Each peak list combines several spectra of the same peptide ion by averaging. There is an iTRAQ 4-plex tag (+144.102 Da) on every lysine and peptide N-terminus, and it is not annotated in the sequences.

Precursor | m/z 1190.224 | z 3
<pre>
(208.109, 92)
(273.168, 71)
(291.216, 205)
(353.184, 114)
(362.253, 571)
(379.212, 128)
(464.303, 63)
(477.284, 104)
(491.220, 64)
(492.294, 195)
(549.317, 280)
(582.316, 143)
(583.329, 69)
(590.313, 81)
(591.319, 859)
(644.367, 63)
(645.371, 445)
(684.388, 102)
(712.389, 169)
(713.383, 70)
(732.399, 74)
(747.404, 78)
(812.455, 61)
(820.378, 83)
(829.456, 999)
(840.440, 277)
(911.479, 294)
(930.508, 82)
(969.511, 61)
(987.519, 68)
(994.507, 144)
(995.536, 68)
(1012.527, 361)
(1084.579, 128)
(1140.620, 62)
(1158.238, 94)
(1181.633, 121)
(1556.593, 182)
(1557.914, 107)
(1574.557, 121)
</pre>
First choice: AYLGYQATPSGSSGSLSTSSSSS(ph)PPGTPSPADAK
Confidence in the match: less likely
Could also be: AYLGYQATPS(ph)GSSGSLSTSSSSSPPGTPSPADAK (less likely); AYLGYQATPSGS(ph)SGSLSTSSSSSPPGTPSPADAK (less likely); AYLGYQATPSGSS(ph)GSLSTSSSSSPPGTPSPADAK (less likely)
Marked peaks for the leading candidate:
m/z 291.22: y1
m/z 362.25: y2
m/z 477.28: y3
m/z 645.37: y5
m/z 732.40: y6
m/z 829.46: y7
m/z 930.51: y8
m/z 987.52: y9
m/z 1084.58: y10
m/z 1181.63: y11
m/z 591.32: y11 2+
m/z 379.21: b2
m/z 492.29: b3
m/z 549.32: b4
m/z 840.44: b6
m/z 911.48: b7
m/z 1012.53: b8
m/z 969.51: y9-H2O
m/z 582.32: y11-H2O 2+
m/z 994.51: b8-H2O
m/z 464.30: a3
m/z 812.46: a6
m/z 353.18: internal-PPGT

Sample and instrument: This sample is of Mus musculus origin. Fragmentation = HCD.